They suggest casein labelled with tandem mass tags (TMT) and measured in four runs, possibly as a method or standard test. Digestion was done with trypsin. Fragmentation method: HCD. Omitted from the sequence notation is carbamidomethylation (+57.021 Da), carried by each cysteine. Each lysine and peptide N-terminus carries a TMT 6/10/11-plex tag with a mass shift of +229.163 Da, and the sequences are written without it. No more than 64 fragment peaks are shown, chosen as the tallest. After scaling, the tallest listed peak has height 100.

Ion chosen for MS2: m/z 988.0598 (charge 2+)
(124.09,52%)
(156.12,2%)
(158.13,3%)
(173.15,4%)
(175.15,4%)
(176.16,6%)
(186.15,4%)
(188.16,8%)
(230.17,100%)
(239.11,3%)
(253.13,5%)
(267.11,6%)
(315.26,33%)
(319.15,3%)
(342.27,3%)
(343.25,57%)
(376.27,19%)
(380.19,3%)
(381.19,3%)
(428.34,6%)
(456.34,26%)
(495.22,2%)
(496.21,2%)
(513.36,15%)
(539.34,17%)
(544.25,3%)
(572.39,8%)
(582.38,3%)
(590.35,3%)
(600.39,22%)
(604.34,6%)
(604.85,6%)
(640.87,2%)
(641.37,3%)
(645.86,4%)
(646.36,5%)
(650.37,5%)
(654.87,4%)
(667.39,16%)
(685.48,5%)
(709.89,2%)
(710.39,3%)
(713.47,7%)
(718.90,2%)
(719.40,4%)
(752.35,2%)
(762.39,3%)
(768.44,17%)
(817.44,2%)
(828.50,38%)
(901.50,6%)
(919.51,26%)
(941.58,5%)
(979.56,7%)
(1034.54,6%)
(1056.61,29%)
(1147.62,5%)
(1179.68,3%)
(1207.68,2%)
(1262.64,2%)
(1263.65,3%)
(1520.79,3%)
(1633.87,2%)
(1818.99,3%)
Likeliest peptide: LLGSIEIDHTQYK
Estimated probability: 99%
Molecular formula: C84[13C]8H149N19[15N]2O26
Calculated monoisotopic mass: 1974.1192 Da
Share of listed intensity explained: 61%
Bond coverage: 9 of 12
Measured neutral mass: 1974.105 Da
Stretches of unproven order: E6-H9
Marked peaks:
m/z 230.17: cleaved tag
m/z 239.11: int HT
m/z 315.26: a1
m/z 343.25: b1
m/z 376.27: y1
m/z 428.34: a2
m/z 456.34: b2
m/z 495.22: int EIDH
m/z 513.36: b3
m/z 539.34: y2
m/z 572.39: a4
m/z 582.38: b4-H2O
m/z 600.39: b4
m/z 604.34: b9²⁺
m/z 604.85: b9²⁺+i
m/z 645.86: b10-H2O²⁺
m/z 646.36: b10-H2O²⁺+i
m/z 650.37: y3-NH3
m/z 654.87: b10²⁺
m/z 667.39: y3
m/z 685.48: a5
m/z 709.89: b11-H2O²⁺
m/z 710.39: b11-H2O²⁺+i
m/z 713.47: b5
m/z 718.90: b11²⁺
m/z 719.40: b11²⁺+i
m/z 768.44: y4
m/z 1179.68: a9
m/z 1207.68: b9
m/z 1262.64: y8
m/z 1263.65: y8+i